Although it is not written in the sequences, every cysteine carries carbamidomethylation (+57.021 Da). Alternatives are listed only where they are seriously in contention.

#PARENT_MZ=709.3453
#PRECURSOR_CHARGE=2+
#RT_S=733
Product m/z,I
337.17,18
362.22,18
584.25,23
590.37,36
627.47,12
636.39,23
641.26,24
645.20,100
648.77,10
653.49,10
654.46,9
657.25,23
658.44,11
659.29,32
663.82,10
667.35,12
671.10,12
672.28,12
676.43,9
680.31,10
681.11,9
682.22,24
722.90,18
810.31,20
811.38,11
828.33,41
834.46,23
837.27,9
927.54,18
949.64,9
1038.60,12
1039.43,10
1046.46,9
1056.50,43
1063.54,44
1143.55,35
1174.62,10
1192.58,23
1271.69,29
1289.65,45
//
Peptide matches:
- KPENDEDVESKK - very strong, 99%
Mods: none
Chemical formula: C58H96N16O25
Precursor mass error: +2.0 ppm
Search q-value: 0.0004
Measured neutral mass: 1416.676 Da
Residues whose order the peaks leave open: N4-D5, E6-D7
Ions assigned: 645.20 [y11^2] | 1289.65 [y11] | 1063.54 [y9] | 1056.50 [b9] | 828.33 [b7] | 590.37 [y5] | 1143.55 [b10] | 1271.69 [b11] | 834.46 [y7] | 1192.58 [y10] | 636.39 [b11^2 or y11-18^2] | 584.25 [b5] | 810.31 [b7-18] | 362.22 [y3] | 337.17 [b3-18] | 927.54 [b8] | 1174.62 [y10-18] | 1046.46 [y9-17]

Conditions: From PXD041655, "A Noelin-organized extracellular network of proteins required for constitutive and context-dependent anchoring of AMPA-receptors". The study's record names Mus musculus and Rattus norvegicus. Recorded for this sample: method: Orbitrap Elite, nanoLC-MS/MS, CID top-10, positive; genotype: Noelin-1 knockout; treatment: affinity purification with anti-Noelin-1 antibody (commercial). Proteolytic enzyme: trypsin. Ion dissociation was performed by CID. Low-resolution MS/MS; allow 0.5 m/z on fragment masses.